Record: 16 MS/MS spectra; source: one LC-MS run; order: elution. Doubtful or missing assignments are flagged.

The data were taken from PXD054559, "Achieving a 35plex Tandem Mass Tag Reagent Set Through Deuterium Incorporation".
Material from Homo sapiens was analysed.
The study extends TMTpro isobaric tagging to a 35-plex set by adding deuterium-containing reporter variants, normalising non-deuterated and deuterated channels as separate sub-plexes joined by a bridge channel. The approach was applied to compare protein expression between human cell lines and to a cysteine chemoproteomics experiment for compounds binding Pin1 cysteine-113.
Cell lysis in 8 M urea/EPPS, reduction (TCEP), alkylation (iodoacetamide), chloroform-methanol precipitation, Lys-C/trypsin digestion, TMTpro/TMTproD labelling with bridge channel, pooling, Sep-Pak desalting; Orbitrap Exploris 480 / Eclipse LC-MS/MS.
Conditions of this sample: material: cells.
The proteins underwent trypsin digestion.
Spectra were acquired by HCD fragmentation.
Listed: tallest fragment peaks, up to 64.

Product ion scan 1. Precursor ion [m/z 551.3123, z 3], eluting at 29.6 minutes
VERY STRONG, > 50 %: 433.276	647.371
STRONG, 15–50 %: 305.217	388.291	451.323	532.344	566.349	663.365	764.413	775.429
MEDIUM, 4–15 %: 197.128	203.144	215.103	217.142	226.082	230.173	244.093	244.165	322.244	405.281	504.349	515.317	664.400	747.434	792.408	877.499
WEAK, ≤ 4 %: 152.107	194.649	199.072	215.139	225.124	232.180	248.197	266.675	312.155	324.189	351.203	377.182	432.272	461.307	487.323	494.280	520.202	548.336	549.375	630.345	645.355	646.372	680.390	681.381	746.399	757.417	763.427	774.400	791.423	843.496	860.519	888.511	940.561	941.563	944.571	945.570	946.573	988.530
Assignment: (tmtpro)-QVDQLTN(-nh3)DK(tmtpro), 75%
Peak labels: int(LT-H2O) = 197.128 | int(TN(-nh3)) = 199.072 | int(VD) = 215.103 | int(LT) = 215.139 | int(DQ) = 244.093 | tag ion = 305.217 | int(LTN(-nh3)) = 312.155 | a1 = 405.281 | b1 = 433.276 | y1 = 451.323 | y6-H2O++ = 494.280 | a2 = 504.349 | b2-NH3 = 515.317 | b2 = 532.344 | y2-H2O = 548.336 | y2 = 566.349 | b3-NH3 = 630.345 | y3-H2O = 645.355 | b3 = 647.371 | y3 = 663.365 | y4-H2O = 746.399 | a4 = 747.434 | b4-H2O = 757.417 | y4 = 764.413 | b4 = 775.429 | a5 = 860.519 | y5 = 877.499 | b5 = 888.511 | y6-NH3 = 988.530

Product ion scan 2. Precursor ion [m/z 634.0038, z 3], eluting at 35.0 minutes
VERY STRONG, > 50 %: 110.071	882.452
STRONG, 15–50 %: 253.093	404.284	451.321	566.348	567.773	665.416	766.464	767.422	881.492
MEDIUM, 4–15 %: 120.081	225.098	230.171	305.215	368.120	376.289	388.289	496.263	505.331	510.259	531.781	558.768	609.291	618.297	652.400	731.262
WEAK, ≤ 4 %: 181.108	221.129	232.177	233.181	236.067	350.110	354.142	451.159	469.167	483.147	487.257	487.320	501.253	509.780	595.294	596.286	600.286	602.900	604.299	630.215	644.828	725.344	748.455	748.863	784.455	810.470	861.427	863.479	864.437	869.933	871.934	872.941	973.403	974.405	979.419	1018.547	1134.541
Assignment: (tmtpro)-VTFDDHDTVDK(tmtpro), 99%
Peak labels: immonium H = 110.071 | immonium F = 120.081 | int(DH-CO) = 225.098 | int(DH) = 253.093 | tag ion = 305.215 | int(HDT) = 354.142 | int(DDH) = 368.120 | a1 = 376.289 | b1 = 404.284 | y1 = 451.321 | int(DHDT) = 469.167 | int(DDHD) = 483.147 | b2-H2O = 487.320 | b6-H2O++ = 501.253 | b2 = 505.331 | y6++ = 509.780 | b6++ = 510.259 | b7-H2O++ = 558.768 | y2 = 566.348 | b7++ = 567.773 | b8-H2O++ = 609.291 | b8++ = 618.297 | b3 = 652.400 | y3 = 665.416 | b10++ = 725.344 | y4-H2O = 748.455 | y10++ = 748.863 | y4 = 766.464 | b4 = 767.422 | y5-H2O = 863.479 | b5-H2O = 864.437 | y5 = 881.492 | b5 = 882.452 | y6 = 1018.547 | b7 = 1134.541

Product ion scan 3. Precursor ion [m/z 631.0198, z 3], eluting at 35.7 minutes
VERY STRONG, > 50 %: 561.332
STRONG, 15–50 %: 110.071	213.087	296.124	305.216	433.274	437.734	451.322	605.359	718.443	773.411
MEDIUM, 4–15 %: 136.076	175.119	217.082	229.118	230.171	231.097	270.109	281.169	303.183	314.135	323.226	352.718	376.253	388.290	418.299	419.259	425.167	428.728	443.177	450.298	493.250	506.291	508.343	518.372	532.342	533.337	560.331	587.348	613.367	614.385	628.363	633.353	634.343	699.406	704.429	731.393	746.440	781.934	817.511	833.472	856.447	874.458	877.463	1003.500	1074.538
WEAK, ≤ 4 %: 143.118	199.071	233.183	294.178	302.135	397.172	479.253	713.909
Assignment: (tmtpro)-QQPDTEAVLN(-nh3)GK(tmtpro), 75%
Peak labels: int(DT-H2O) = 199.071 | int(PD) = 213.087 | int(DT) = 217.082 | int(TE) = 231.097 | int(PDT-H2O) = 296.124 | int(TEA) = 302.135 | y3++ = 303.183 | tag ion = 305.216 | int(PDT) = 314.135 | b1 = 433.274 | int(PDTE) = 443.177 | y1 = 451.322 | y2 = 508.343 | a2 = 533.337 | b2 = 561.332 | y3-H2O = 587.348 | y3 = 605.359 | y4 = 718.443 | b4 = 773.411 | y5 = 817.511 | b5-H2O = 856.447 | b5 = 874.458 | b6 = 1003.500 | b7 = 1074.538

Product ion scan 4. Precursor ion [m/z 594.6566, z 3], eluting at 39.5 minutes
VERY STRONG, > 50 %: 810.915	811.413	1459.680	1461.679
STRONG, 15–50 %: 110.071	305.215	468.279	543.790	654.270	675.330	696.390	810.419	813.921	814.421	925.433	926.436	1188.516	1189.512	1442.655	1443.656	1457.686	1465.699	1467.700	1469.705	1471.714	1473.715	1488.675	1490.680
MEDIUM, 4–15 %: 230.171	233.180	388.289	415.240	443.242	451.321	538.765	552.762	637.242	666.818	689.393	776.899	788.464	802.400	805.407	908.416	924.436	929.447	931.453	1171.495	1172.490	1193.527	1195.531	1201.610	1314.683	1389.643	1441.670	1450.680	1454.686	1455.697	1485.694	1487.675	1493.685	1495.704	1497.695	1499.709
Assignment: (tmtpro)-YIDQEELNK(tmtpro), carrying a sodium ion in place of a proton (+21.982 Da) at an undetermined site, 40%
Peak labels: tag ion = 305.215 | y4++ = 415.240 | y1 = 451.321 | b1 = 468.279 | y6++ = 543.790 | b3 = 696.390 | y7 = 1201.610 | y8 = 1314.683

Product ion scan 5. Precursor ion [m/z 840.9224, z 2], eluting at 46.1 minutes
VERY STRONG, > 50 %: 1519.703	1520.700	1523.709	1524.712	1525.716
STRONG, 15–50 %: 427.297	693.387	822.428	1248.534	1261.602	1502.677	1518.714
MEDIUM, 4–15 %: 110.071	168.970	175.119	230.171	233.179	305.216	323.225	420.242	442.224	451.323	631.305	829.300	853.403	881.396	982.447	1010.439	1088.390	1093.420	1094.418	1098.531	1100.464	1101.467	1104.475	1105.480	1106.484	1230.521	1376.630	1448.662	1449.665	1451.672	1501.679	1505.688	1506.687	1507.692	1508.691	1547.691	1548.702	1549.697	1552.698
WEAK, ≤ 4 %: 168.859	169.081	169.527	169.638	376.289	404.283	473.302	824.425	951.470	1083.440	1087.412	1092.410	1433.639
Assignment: (tmtpro)-DYFEEYGK(tmtpro), carrying a sodium ion in place of a proton (+21.982 Da) at an undetermined site, 40%
Peak labels: tag ion = 305.216 | b1 = 420.242 | y1 = 451.323 | y7++ = 631.305 | y4 = 822.428 | y5 = 951.470 | a5 = 982.447 | b5 = 1010.439 | y6 = 1098.531 | b7 = 1230.521 | y7 = 1261.602

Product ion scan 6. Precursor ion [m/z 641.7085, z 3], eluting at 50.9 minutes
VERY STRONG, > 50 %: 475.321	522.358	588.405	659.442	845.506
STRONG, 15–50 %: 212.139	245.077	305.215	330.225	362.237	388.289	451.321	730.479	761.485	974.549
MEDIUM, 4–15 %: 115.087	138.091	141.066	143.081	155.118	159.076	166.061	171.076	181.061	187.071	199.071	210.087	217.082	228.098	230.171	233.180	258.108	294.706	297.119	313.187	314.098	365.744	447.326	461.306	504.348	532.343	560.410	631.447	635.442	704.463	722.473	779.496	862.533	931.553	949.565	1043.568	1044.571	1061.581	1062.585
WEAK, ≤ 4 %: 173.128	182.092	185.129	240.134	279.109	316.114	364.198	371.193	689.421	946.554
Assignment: unknown

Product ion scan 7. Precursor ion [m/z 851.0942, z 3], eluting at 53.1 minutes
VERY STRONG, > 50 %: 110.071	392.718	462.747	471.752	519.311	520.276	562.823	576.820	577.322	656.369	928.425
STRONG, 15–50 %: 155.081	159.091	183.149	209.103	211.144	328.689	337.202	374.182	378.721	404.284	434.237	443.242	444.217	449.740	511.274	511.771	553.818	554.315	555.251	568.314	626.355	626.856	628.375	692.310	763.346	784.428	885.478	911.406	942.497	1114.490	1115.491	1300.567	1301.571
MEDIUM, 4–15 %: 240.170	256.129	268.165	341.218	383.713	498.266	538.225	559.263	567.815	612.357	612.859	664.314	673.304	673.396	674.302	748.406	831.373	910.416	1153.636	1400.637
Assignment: (tmtpro)-VDHQTGPIVWGEPGTNGQHAF, 99%
Peak labels: immonium H = 110.071 | int(GP) = 155.081 | immonium W = 159.091 | int(PI-CO) = 183.149 | int(HA) = 209.103 | int(PI) = 211.144 | int(TGP) = 256.129 | int(GPI) = 268.165 | b3++ = 328.689 | y3 = 374.182 | b4-H2O++ = 383.713 | b4++ = 392.718 | b1 = 404.284 | b5-H2O++ = 434.237 | b5++ = 443.242 | b6-H2O++ = 462.747 | b6++ = 471.752 | b7-H2O++ = 511.274 | b7-NH3++ = 511.771 | b2 = 519.311 | b7++ = 520.276 | int(PGTNGQ) = 555.251 | y5 = 559.263 | b8-H2O++ = 567.815 | b8-NH3++ = 568.314 | b8++ = 576.820 | b8++ isotope = 577.322 | b9++ = 626.355 | b9++ isotope = 626.856 | a3 = 628.375 | b3 = 656.369 | y6 = 673.304 | b4 = 784.428 | y8 = 831.373 | b5 = 885.478 | y9-H2O = 910.416 | y9-NH3 = 911.406 | y9 = 928.425 | b6 = 942.497 | y11 = 1114.490 | y11 isotope = 1115.491 | y12 = 1300.567 | y12 isotope = 1301.571

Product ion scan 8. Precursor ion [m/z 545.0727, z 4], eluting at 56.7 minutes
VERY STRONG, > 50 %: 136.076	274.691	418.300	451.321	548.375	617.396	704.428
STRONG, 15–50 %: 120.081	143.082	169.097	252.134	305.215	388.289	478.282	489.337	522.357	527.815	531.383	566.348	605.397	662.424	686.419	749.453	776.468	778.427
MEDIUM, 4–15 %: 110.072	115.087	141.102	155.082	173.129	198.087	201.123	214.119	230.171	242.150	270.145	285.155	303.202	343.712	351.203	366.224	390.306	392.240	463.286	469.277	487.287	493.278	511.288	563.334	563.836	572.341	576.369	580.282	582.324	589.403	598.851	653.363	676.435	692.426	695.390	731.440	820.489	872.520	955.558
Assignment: (tmtpro)-LAGASPATVAAAAAGSGPK(tmtpro) at M+1, 99%
Peak labels: int(AA-CO) = 115.087 | int(PA-CO) = 141.102 | int(AA) = 143.082 | int(GP) = 155.082 | int(PA) = 169.097 | int(TV-CO) = 173.129 | int(TV) = 201.123 | int(AAA) = 214.119 | int(VAA) = 242.150 | int(PAT-H2O) = 252.134 | int(PAT) = 270.145 | y2++ = 274.691 | int(AAAA) = 285.155 | y3++ = 303.202 | tag ion = 305.215 | y5-H2O++ = 366.224 | a1 = 390.306 | b1 = 418.300 | y1 = 451.321 | b2 = 489.337 | int(PATVAA) = 511.288 | y2 = 548.375 | a4 = 589.403 | y3 = 605.397 | b4 = 617.396 | a5 = 676.435 | b5-H2O = 686.419 | y4 = 692.426 | b5 = 704.428 | y5-H2O = 731.440 | y5 = 749.453 | y6 = 820.489 | b7 = 872.520 | b8-H2O = 955.558

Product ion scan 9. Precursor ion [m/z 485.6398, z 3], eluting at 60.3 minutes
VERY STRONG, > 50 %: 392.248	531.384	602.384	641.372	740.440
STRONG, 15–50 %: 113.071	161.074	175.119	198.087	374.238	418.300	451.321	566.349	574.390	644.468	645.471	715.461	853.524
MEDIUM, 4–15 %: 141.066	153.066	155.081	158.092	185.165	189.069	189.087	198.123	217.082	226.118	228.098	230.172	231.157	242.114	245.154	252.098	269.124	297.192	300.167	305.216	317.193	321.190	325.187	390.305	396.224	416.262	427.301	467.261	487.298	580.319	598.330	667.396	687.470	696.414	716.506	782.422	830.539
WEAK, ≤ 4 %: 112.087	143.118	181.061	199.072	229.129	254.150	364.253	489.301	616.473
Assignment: (tmtpro)-SPILVAT(-h2o)AVAAR, 90%
Peak labels: immonium R-NH3 = 112.087 | int(AT(-h2o)) = 155.081 | y1-NH3 = 158.092 | y1 = 175.119 | int(AT(-h2o)A) = 226.118 | y2-NH3 = 229.129 | int(VAT(-h2o)) = 254.150 | y3-NH3 = 300.167 | tag ion = 305.216 | y3 = 317.193 | y7++ = 321.190 | int(VAT(-h2o)A) = 325.187 | a1 = 364.253 | b1 = 392.248 | y4 = 416.262 | y5 = 487.298 | b2 = 489.301 | a3 = 574.390 | b3 = 602.384 | y7 = 641.372 | a4 = 687.470 | b4 = 715.461 | y8 = 740.440 | y9 = 853.524

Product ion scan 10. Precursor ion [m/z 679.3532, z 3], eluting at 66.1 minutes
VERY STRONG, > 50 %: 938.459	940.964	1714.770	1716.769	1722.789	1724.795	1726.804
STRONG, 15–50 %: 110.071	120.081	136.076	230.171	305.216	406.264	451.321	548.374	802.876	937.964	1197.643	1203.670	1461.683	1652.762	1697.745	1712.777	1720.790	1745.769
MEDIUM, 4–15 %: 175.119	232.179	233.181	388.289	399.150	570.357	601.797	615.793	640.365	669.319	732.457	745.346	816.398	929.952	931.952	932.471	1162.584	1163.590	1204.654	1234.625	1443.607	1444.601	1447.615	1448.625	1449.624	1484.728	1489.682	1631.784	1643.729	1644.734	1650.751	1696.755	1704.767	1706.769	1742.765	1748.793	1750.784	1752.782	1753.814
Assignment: (tmtpro)-TFSYAGFEMQPK(tmtpro) + a sodium ion in place of a proton (+21.982 Da) (site open), 40%
Peak labels: immonium F = 120.081 | immonium Y = 136.076 | tag ion = 305.216 | b1 = 406.264 | y1 = 451.321 | y2 = 548.374 | b3 = 640.365 | y7 = 1162.584

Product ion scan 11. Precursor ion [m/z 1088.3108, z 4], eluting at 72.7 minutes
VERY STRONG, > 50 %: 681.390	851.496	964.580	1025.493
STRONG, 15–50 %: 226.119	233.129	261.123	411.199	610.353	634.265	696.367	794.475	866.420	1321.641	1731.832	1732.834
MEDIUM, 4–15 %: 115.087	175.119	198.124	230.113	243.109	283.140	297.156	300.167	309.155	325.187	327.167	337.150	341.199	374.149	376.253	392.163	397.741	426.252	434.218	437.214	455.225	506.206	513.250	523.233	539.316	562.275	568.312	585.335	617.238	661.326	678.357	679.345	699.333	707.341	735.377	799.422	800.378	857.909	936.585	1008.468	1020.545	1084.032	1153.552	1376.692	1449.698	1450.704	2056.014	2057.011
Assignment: (tmtpro)-AYAALGLPYMNQPQTQLQPQVPGQQPAQPQTHQQMR at M+2, 90%
Peak labels: y1 = 175.119 | int(QP-CO) = 198.124 | int(QP) = 226.119 | int(QT) = 230.113 | int(PY-CO) = 233.129 | int(NQ) = 243.109 | int(PY) = 261.123 | int(PGQ) = 283.140 | int(QPA) = 297.156 | int(PQT-H2O) = 309.155 | int(PQV) = 325.187 | int(PQT) = 327.167 | int(MNQ) = 374.149 | b1 = 376.253 | int(PYM) = 392.163 | int(PGQQ) = 411.199 | y3 = 434.218 | int(QPQT) = 455.225 | int(PYMN) = 506.206 | y8++ = 513.250 | b2 = 539.316 | y4 = 562.275 | int(PQTQL) = 568.312 | b3 = 610.353 | int(PYMNQ) = 634.265 | y11++ = 661.326 | b4 = 681.390 | int(PQTQLQ) = 696.367 | y5 = 699.333 | b5 = 794.475 | y6 = 800.378 | b6 = 851.496 | y15-NH3++ = 857.909 | y15++ = 866.420 | a7 = 936.585 | b7 = 964.580 | y8-NH3 = 1008.468 | y8 = 1025.493 | y19-NH3++ = 1084.032 | y9 = 1153.552 | y11 = 1321.641 | y12 = 1449.698 | y12 isotope = 1450.704 | y15 = 1731.832 | y15 isotope = 1732.834 | y18 = 2056.014 | y18 isotope = 2057.011

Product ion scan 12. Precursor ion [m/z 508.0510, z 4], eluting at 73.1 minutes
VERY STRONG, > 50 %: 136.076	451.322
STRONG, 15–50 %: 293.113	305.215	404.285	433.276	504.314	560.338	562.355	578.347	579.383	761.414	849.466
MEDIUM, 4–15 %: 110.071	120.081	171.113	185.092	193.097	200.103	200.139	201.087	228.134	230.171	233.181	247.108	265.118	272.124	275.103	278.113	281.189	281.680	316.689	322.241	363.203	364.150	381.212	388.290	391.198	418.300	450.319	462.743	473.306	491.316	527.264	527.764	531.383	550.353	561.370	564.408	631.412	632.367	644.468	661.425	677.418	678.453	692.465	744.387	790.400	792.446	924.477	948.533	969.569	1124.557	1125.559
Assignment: (tmtpro)-QAQEYEALLNIK(tmtpro) at M+1, 90%
Peak labels: immonium Y = 136.076 | tag ion = 305.215 | int(YEA) = 364.150 | b1 = 433.276 | y1 = 451.322 | b2 = 504.314 | y2 = 564.408 | b3 = 632.367 | y3-NH3 = 661.425 | y3 = 678.453 | b4-NH3 = 744.387 | b4 = 761.414 | b5 = 924.477 | b7 = 1124.557 | b7 isotope = 1125.559

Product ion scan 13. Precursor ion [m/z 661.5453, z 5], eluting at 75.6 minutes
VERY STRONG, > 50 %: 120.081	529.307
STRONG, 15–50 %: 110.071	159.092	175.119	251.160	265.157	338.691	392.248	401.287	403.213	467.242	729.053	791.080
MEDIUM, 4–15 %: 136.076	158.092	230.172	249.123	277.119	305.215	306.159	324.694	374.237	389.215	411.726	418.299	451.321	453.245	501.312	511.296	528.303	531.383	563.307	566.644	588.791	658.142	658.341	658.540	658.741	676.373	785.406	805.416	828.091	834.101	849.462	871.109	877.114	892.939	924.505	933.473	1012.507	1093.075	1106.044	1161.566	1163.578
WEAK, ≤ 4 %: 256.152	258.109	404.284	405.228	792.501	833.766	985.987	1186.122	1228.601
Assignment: (tmtpro)-SHFEQWGTLTDC(cam)VVM(ox)RDPNTK(tmtpro)R at M+2, 75%
Peak labels: immonium H = 110.071 | immonium F = 120.081 | y1-NH3 = 158.092 | immonium W = 159.092 | y1 = 175.119 | int(FE-CO) = 249.123 | b2-H2O++ = 256.152 | int(EQ) = 258.109 | b2++ = 265.157 | int(FE) = 277.119 | tag ion = 305.215 | b3++ = 338.691 | b1 = 392.248 | b4++ = 403.213 | b5++ = 467.242 | a2 = 501.312 | b2-H2O = 511.296 | b2 = 529.307 | b7++ = 588.791 | b3 = 676.373 | b4 = 805.416 | b5 = 933.473

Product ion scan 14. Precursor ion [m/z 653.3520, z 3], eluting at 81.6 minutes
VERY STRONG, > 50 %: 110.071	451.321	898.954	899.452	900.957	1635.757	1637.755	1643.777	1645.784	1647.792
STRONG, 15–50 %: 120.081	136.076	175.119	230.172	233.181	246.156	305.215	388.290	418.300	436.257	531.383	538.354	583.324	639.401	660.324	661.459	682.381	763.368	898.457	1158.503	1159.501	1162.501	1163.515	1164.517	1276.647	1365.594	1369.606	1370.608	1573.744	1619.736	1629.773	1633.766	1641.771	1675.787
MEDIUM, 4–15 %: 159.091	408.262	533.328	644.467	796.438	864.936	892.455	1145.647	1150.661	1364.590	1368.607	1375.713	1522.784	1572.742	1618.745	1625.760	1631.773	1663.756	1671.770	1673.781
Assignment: (tmtpro)-MFVGGLSWDTSK(tmtpro), carrying a sodium ion in place of a proton (+21.982 Da) at an undetermined site, 90%
Peak labels: immonium F = 120.081 | immonium W = 159.091 | tag ion = 305.215 | a1 = 408.262 | b1 = 436.257 | y1 = 451.321 | y2 = 538.354 | b2 = 583.324 | y3 = 639.401 | b5 = 796.438 | y9 = 1276.647 | y10 = 1375.713 | y11 = 1522.784

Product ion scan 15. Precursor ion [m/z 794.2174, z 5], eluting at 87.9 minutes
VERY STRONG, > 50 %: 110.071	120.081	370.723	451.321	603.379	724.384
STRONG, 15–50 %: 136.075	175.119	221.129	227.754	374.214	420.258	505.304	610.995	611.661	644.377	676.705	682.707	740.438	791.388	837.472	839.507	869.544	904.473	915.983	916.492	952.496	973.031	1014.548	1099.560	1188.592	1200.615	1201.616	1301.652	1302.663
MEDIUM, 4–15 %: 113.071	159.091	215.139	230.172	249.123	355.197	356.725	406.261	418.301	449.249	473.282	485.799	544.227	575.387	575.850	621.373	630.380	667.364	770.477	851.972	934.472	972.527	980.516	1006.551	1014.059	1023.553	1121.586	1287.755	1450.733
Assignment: (tmtpro)-LGQHVPTLHPTSEELTIAGMTFTTFDLGGHVQAR at M+1, 99%
Peak labels: immonium H = 110.071 | immonium F = 120.081 | y1 = 175.119 | int(TL) = 215.139 | int(TF-CO) = 221.129 | int(TF) = 249.123 | b4++ = 370.723 | y3 = 374.214 | b1 = 418.301 | b5++ = 420.258 | int(PTLH) = 449.249 | y4 = 473.282 | int(PTSEE) = 544.227 | a3 = 575.387 | b8++ = 575.850 | b3 = 603.379 | b14+++ = 610.995 | b9++ = 644.377 | y6 = 667.364 | y7 = 724.384 | b4 = 740.438 | y8 = 837.472 | b5 = 839.507 | b14++ = 915.983 | b14++ isotope = 916.492 | y9 = 952.496 | b15++ = 972.527 | b15++ isotope = 973.031 | b16-H2O++ = 1014.059 | b16-NH3++ = 1014.548 | y10 = 1099.560 | y22-H2O++ = 1188.592 | y11 = 1200.615 | y11 isotope = 1201.616 | b9 = 1287.755 | y12 = 1301.652 | y12 isotope = 1302.663

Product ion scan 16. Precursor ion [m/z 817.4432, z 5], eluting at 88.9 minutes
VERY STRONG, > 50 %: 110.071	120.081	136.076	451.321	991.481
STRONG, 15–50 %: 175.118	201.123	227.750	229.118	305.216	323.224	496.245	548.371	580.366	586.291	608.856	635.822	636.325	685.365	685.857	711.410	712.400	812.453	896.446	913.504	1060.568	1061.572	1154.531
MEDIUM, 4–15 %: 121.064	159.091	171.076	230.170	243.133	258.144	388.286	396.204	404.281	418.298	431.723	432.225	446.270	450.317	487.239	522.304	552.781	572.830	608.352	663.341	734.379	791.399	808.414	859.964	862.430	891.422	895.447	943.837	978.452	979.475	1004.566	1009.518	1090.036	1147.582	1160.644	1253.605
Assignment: (tmtpro)-WGDAGAEYVVESTGVFTTMEK(tmtpro)AGAHLQGGAK(tmtpro) at M+3, 85%
Peak labels: immonium H = 110.071 | immonium F = 120.081 | immonium Y = 136.076 | immonium W = 159.091 | int(TGV) = 258.144 | tag ion = 305.216 | y1 = 451.321 | b3 = 663.341 | b4 = 734.379 | b5 = 791.399 | b6 = 862.430 | b7 = 991.481 | b8 = 1154.531 | b9 = 1253.605